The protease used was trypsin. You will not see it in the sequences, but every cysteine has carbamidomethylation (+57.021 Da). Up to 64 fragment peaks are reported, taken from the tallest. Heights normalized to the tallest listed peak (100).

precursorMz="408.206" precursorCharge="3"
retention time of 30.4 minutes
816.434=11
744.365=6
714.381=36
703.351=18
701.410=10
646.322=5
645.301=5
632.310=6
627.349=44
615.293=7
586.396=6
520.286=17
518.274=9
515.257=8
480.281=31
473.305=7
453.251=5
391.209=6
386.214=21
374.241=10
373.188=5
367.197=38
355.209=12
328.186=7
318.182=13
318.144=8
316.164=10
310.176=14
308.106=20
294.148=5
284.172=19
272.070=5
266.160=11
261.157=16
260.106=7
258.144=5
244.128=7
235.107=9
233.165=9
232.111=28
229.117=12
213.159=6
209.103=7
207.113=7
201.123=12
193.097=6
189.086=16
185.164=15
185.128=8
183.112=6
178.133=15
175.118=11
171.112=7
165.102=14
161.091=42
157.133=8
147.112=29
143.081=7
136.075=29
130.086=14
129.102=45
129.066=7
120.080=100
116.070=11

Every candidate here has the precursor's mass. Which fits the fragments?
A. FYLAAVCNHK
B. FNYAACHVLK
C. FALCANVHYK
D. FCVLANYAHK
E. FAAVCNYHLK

Answer: D

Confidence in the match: confident, 99%
Fragment ions:
120.080 Imm-F
129.102 y1-H2O
130.086 y1-NH3
136.075 Imm-Y
147.112 y1
266.160 y2-H2O
284.172 y2
308.106 b2
355.209 y3
373.188 internal CVL
518.274 y4
615.293 y5-NH3
632.310 y5
703.351 y6
816.434 y7